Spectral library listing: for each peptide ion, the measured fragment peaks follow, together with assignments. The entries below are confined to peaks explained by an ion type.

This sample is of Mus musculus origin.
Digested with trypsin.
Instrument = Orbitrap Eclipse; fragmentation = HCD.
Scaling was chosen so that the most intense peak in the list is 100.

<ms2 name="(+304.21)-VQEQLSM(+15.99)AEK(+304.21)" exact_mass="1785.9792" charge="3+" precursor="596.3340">
<mz>789.442 651.399 451.320 532.341 580.362 404.283 661.384 821.469 902.526 734.437 305.214 633.389 761.447 971.547 798.434 562.352 885.467 235.074 240.098 258.108 376.288</mz>
<I>100 75 73 64 63 62 57 26 23 18 16 14 13 13 12 12 12 11 11 10 9</I>
<ann>"b4+" "y3+" "y1+" "b2+" "y2+" "b1+" "b3+" "y5-CH4SO+" "b5+" "y4-CH4SO+" "tag ion" "a3+" "a4+" "b6-H2O+" "y4+" "y2-H2O+" "y5+" "internal SM(+15.99)" "internal QE-H2O" "internal QE" "a1+"</ann>
</ms2>
Assignment confidence: very strong

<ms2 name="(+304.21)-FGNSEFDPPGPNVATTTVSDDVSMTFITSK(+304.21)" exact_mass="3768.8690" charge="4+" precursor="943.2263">
<mz>1101.517 639.400 538.352 451.320 752.484 839.422 562.299 623.348 986.491 452.283 120.081 899.551 1352.638 1083.503 1000.602 710.381 463.230 305.215 318.093 509.304 1198.569 417.163 465.246 811.428 311.172 1218.674</mz>
<I>100 58 32 28 23 23 16 14 13 13 12 11 11 9 8 8 8 7 7 6 5 5 5 5 5 5</I>
<ann>"b7+" "y3+" "y2+" "y1+" "y4+" "b5+" "internal PPGPNV" "b3+" "b6+" "b1+" "imm. F" "y5+" "b10+" "b7-H2O+" "y6+" "b4+" "internal PPGPN" "tag ion" "internal SDD" "b2+" "b8+" "internal VSDD" "internal PGPNV" "a5+" "internal PNV" "y8+"</ann>
</ms2>
Assignment confidence: very strong

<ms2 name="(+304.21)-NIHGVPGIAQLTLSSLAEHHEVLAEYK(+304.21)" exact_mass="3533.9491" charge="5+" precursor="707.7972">
<mz>451.320 825.490 363.714 646.375 547.334 614.383 413.249 546.828 335.204 582.347 490.286 110.071 814.462 532.341 743.427 136.076 726.422 467.262 305.214 419.258 339.203 155.081 268.166 200.103 669.400</mz>
<I>100 68 61 47 36 35 34 33 31 31 30 28 28 27 22 22 19 18 15 14 14 13 11 11 11</I>
<ann>"y1+" "b5+" "b4++" "b10++" "b8++ isotope" "y2+" "b5++" "b8++" "b3++" "b9++" "b7++" "imm. H" "y4+" "b2+" "y3+" "imm. Y" "b4+" "internal PGIAQ" "tag ion" "b1+" "internal PGIA" "internal PG" "internal PGI" "internal AQ" "b3+"</ann>
</ms2>
Assignment confidence: very strong

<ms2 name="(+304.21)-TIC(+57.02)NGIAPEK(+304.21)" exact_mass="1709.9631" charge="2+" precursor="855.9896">
<mz>677.416 1034.563 963.525 748.453 850.441 406.262 935.530 451.320 519.346 793.420 305.215 679.376 1032.602 847.477 1192.630 1017.532 1260.658 580.364 918.556 946.502 765.423 861.541 491.351 846.982</mz>
<I>100 53 51 45 40 34 27 25 17 17 16 12 11 8 7 7 7 6 6 6 6 5 5 4</I>
<ann>"y3+" "b7+" "b6+" "y4+" "b5+" "b1+" "a6+" "y1+" "b2+" "b4+" "tag ion" "b3+" "y7+" "precursor-NH3++" "y8+" "b7-NH3+" "b9+" "y2+" "y6+" "b6-NH3+" "a4+" "y5+" "a2+" "precursor-H2O++"</ann>
</ms2>
Assignment confidence: very strong